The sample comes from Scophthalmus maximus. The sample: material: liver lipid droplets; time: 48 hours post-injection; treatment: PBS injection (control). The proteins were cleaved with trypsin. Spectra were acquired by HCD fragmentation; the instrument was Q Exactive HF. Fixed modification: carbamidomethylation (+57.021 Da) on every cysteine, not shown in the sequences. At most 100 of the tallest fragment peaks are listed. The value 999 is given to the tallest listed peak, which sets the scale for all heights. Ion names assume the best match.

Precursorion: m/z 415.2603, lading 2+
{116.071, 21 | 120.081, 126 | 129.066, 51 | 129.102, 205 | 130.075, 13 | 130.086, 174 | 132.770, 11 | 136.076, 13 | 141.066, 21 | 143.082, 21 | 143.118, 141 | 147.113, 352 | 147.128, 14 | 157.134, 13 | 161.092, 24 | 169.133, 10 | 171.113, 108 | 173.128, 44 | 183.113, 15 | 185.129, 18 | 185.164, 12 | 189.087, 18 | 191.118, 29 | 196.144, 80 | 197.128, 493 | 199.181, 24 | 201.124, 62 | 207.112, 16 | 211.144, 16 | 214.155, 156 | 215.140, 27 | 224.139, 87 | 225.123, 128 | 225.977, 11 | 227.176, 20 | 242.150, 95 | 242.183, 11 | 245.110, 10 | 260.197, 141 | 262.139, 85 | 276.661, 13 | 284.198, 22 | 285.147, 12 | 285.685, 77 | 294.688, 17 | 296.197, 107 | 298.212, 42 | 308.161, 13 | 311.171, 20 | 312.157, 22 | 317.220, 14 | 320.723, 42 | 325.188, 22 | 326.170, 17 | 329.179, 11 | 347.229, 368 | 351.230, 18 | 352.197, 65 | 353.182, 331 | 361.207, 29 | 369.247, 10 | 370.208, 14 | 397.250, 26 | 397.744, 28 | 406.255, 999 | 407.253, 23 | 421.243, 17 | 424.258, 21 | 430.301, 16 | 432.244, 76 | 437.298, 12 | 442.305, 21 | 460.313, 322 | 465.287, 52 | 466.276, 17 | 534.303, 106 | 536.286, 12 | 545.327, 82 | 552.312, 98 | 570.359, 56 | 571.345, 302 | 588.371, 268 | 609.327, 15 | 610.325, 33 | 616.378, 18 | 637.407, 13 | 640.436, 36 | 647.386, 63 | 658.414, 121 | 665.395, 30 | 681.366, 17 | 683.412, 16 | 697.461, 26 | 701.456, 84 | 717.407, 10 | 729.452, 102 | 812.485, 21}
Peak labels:
y1+ +K	147.113
y2+ +L	260.197
y3+ +S	347.229
y4+ +L	460.313
y5+ +Q	588.371
y5++	294.688
y6+ +L	701.456
y6++	351.230
b2+ +QL	242.150
b3+ +Q	370.208
b6+ +LSL	683.412
y1-H2O+	129.102
y1-NH3+	130.086
y4-H2O+	442.305
y5-H2O+	570.359
y5-NH3+	571.345
y5-H2O++	285.685
b2-H2O+	224.139
b2-NH3+	225.123
b3-H2O+	352.197
b3-NH3+	353.182
b4-H2O+	465.287
b5-H2O+	552.312
b6-H2O+	665.395
a2+	214.155
prec-H2O++	406.255
int LS-CO	173.128
int LS-H2O	183.113
int LS	201.124
int QLS-H2O	311.171
int QLS	329.179
Likeliest peptide: QLQLSLK
Match probability: 99%
Alternatives: n/a
PTMs: none | Formula: C37H68N10O11 | Calculated monoisotopic mass: 828.5069 Da | Precursor error: -1.0 ppm | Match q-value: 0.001 | Observed mass: 828.506 Da | Residues whose order the peaks leave open: none